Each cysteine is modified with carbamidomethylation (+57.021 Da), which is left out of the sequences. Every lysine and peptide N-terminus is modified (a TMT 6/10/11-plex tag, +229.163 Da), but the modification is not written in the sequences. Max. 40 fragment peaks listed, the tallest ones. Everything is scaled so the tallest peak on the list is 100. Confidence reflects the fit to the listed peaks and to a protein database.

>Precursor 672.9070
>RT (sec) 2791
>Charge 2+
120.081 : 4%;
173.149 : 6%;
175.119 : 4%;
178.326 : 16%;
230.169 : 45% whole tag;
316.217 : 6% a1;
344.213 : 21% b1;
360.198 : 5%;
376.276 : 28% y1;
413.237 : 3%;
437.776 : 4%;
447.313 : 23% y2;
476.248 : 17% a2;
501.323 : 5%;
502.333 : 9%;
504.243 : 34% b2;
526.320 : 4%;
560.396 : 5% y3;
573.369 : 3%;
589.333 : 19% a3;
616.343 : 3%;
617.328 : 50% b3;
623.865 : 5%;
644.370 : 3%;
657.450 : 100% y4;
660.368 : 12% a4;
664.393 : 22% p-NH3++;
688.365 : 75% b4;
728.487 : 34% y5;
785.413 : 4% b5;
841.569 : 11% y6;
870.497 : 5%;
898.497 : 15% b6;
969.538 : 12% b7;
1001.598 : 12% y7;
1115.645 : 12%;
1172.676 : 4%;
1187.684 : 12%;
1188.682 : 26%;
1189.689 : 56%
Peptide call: NCLAPLAK
Probability correct: 99%
Chemical formula: C54[13C]8H107N13[15N]2O15S
Monoisotopic mass: 1343.8001 Da
Precursor error: -0.5 ppm
Share of listed intensity explained: 74%
Bonds covered: 7 of 7
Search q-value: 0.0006
Order not shown by the fragments: none

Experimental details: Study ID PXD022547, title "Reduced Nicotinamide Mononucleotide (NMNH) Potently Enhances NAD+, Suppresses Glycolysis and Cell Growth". The origin of the sample is Homo sapiens. For digestion, trypsin was used. Peptides were fragmented with HCD and the spectra were recorded on Orbitrap Fusion Lumos.